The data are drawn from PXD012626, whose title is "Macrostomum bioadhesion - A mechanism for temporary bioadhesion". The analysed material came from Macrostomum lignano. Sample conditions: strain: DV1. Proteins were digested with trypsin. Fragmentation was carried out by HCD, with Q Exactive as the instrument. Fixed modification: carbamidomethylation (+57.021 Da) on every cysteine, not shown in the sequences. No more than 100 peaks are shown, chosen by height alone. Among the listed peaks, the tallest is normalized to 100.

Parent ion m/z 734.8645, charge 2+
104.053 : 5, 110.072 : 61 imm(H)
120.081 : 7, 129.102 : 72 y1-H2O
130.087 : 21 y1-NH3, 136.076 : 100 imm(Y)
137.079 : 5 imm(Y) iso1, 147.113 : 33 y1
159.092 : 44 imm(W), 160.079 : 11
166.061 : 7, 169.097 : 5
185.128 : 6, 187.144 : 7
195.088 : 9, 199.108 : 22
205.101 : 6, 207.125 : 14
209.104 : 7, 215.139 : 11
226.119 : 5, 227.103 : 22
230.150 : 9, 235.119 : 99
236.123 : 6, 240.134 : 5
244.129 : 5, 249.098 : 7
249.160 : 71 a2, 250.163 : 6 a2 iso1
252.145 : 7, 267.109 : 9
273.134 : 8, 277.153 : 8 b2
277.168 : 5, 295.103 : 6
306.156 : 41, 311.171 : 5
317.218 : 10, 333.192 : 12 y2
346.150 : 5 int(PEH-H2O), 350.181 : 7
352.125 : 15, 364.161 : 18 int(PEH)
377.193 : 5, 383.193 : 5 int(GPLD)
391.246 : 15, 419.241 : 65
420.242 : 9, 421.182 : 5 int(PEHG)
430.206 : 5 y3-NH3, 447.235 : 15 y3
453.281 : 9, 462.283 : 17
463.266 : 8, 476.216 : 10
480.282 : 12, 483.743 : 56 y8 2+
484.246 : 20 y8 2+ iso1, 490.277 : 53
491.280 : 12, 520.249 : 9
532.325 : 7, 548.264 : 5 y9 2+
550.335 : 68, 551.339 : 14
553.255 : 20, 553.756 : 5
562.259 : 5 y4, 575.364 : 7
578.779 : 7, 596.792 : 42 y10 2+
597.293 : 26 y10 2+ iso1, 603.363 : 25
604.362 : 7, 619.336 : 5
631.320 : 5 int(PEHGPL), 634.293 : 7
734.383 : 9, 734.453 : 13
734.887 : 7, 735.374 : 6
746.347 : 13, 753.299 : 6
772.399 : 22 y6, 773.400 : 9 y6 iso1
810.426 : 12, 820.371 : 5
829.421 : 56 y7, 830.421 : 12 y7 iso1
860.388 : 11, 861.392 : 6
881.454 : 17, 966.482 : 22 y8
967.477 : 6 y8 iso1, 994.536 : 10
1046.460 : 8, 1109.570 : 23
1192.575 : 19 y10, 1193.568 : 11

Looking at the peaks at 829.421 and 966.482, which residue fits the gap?
Between the peaks lies a gap of 137.061, matching histidine (H), for which the residue mass is 137.059.

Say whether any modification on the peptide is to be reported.
No, none to report.

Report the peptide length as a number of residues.
The peptide has 12 residues.

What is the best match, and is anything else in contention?
YLPEHGPLDNWK
Confidence: 0.99

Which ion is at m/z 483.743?
m/z 483.743 represents y8 2+, namely the last 8 residues (HGPLDNWK), charge 2+.